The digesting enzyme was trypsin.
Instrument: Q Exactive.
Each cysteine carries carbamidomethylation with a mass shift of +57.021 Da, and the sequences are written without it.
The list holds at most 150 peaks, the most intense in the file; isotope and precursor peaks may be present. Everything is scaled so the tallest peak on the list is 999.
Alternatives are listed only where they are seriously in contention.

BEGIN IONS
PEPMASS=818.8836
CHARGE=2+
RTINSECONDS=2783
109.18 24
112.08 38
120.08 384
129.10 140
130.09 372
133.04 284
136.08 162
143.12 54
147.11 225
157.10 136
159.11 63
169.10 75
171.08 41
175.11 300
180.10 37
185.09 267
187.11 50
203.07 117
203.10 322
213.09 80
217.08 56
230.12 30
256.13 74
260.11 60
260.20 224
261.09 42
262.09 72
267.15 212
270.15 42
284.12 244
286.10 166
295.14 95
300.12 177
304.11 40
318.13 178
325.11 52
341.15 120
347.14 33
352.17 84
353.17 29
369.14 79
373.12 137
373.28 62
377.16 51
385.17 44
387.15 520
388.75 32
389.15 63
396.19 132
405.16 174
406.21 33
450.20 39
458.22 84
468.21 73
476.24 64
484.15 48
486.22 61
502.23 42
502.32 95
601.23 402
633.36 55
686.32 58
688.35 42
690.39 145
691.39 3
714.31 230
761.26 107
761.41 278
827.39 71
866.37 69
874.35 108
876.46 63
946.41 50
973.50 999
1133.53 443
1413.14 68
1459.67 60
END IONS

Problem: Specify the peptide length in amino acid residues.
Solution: 15 residues long.

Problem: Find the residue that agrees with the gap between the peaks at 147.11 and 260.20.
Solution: Difference 113.09, in line with leucine or isoleucine (L/I) (residue mass 113.08).

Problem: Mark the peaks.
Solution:
y1-H2O	129.10
y1-NH3	130.09
imm(C(cam))	133.04
y1	147.11
internal SV-CO	159.11
internal SV-H2O	169.10
a2	175.11
b2-H2O	185.09
internal SV	187.11
internal DS	203.07
b2	203.10
internal PD	213.09
internal TD	217.08
internal VC	260.11
y2	260.20
internal PDA	284.12
internal TDS-H2O	286.10
b3-H2O	300.12
internal TDS	304.11
b3	318.13
internal PDAG	341.15
internal SVC	347.14
internal CPD	373.12
y3	373.28
a4	377.16
b4-H2O	387.15
internal AGME	389.15
b4	405.16
b5-H2O	486.22
y4	502.32
internal PDAGME	601.23
y5	633.36
y6	690.39
y6 M+1	691.39
y7	761.41
y8	876.46
y9	973.50
y10	1133.53

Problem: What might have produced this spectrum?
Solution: TTDSVCPDAGMEILK
Confidence: high, 99%
Runners-up: none in contention